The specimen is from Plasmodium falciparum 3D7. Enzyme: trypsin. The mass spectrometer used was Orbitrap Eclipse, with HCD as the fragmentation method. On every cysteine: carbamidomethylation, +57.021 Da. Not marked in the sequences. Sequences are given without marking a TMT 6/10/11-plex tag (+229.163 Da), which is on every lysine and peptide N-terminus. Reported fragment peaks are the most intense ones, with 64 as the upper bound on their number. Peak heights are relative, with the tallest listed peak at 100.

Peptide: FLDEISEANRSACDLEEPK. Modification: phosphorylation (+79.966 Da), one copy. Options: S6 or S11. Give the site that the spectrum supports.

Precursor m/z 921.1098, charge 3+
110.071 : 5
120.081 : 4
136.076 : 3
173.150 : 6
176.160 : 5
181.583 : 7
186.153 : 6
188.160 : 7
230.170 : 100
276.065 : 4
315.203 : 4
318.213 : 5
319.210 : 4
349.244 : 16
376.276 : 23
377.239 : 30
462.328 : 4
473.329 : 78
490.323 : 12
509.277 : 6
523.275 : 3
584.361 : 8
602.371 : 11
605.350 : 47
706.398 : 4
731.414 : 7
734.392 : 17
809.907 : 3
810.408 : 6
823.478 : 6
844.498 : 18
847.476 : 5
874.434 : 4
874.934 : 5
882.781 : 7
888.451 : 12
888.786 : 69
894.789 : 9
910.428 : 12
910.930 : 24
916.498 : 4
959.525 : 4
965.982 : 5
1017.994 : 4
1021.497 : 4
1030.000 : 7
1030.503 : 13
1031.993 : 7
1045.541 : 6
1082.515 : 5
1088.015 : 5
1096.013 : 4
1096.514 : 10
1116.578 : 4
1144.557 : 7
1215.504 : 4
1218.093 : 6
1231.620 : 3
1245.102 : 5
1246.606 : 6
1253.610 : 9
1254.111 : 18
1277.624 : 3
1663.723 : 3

ion(s): y(12)(2+) at 809.907, y(13)(2+) at 874.434 and y(9) at 1277.624 | fits: S6 | does not fit: S11. The modification is on S6: FLDEIS[Phospho]EANRSACDLEEPK.

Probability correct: 99%
Assigned peaks: y(1) 376.276 | y(2) 473.329 | y(3) 602.371 | y(4) 731.414 | y(5) 844.498 | y(6) 959.525 | y(9) 1277.624 | y(12)(2+) 809.907 | y(13)(2+) 874.434 | b(1) 377.239 | b(2) 490.323 | b(3) 605.350 | b(4) 734.392 | b(5) 847.476 | y(3)-H2O 584.361 | y(16)-H3PO4(2+) 1030.000 | b(6)-H3PO4 916.498 | b(7)-H3PO4 1045.541 | b(8)-H3PO4 1116.578 | b(14)-H3PO4(2+) 910.428 | b(17)-H3PO4(2+) 1096.013 | a(1) 349.244 | a(2) 462.328 | a(4) 706.398 | parent-H3PO4(3+) 888.451 | int CD 276.065 | imm(F) 120.081 | cleaved tag 230.170 | y(12)(2+)+i 810.408 | y(13)(2+)+i 874.934 | b(14)-H3PO4(2+)+i 910.930 | y(16)-H3PO4(2+)+i 1030.503